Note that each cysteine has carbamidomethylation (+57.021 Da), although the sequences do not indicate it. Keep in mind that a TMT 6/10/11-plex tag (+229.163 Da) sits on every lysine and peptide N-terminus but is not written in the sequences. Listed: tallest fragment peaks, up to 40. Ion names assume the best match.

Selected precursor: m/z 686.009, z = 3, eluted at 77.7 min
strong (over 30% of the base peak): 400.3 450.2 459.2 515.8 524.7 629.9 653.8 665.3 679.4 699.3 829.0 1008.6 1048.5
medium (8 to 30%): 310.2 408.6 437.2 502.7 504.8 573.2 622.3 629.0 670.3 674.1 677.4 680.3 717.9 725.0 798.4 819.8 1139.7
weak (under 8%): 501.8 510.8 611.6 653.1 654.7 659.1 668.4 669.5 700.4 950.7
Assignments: y(3) 400.3 | b(5) 2+ 408.6 | b(6) 2+ 459.2 | y(9) 2+ 504.8 | b(7) 2+ 524.7 | b(8) 2+ 573.2 | b(3) 622.3 | b(9) 2+ 629.9 | b(10)-H2O 2+ 670.3 | b(4) or b(10) 2+ 679.4 | y(6) 699.3 | y(6) isotope 700.4 | y(13) 2+ 717.9 | y(7) 798.4 | b(13) 2+ 829.0 | y(9) 1008.6 | b(7) 1048.5 | y(10) 1139.7
Assignment: YNDGHTMPLVPSDPQR, firm, 99%
Explained intensity: 61%
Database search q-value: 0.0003
Stretches of unproven order: Y1-D3, G4-H5, P11-D13, P14-R16

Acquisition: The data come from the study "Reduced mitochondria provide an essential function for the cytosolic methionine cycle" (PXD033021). Source species: Paratrimastix pyriformis. Conditions of this sample: material: cells; tmt channels: differential centrifugation subcellular fractions (LOPIT). Enzyme: trypsin. Fragmentation by CID; spectra measured on Orbitrap Fusion. Fragments were measured at unit resolution, so match them within 0.5 m/z.